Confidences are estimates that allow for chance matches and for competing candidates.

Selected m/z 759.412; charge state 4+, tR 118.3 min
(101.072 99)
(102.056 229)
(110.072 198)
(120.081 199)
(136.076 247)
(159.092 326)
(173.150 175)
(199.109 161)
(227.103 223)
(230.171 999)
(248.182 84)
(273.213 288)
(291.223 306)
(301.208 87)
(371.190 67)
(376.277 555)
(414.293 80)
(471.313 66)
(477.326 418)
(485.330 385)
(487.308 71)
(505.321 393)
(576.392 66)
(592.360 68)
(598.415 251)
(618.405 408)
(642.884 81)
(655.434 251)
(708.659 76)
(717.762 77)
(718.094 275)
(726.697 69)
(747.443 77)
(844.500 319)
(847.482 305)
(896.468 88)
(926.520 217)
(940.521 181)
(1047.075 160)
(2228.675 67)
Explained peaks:
| m/z | ion |
|---|---|
| 376.277 | y1 +K(tmt) |
| 505.321 | y2 +E |
| 618.405 | y3 +L |
| 747.443 | y4 +E |
| 844.500 | y5 +P |
| 301.208 | b1 +(tmt)-A |
| 414.293 | b2 +L |
| 485.330 | b3 +A |
| 598.415 | b4 +I |
| 655.434 | b5 +G |
| 896.468 | b12++ |
| 487.308 | y2-H2O |
| 847.482 | b12-H3PO4++ |
| 1047.075 | b15-H3PO4++ |
| 273.213 | a1 |
| 199.109 | PE-CO internal |
| 227.103 | PE internal |
| 101.072 | Q immonium |
| 102.056 | E immonium |
| 159.092 | W immonium |
| 230.171 | tag ion |
Sequence: (tmt)-ALAIGPQES(ph)K(tmt)EEWVNPELEK(tmt) (0.99)
Elemental formula: C125[13C]12H220N28[15N]3O43P | Monoisotopic mass: 3033.6033 Da | Bonds covered: 11 of 19 | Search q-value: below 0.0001 | Species: Mus musculus | Precursor neutral mass: 3033.619 Da | Order not shown by the fragments: P6-E12, W13-N15

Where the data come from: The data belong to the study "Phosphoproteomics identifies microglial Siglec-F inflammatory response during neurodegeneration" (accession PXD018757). The specimen is from Mus musculus. Recorded for this sample: method: TMT labelled, phosphopeptide enrichment, LC-MS/MS. The digesting enzyme was trypsin. Fragment ions were generated by HCD.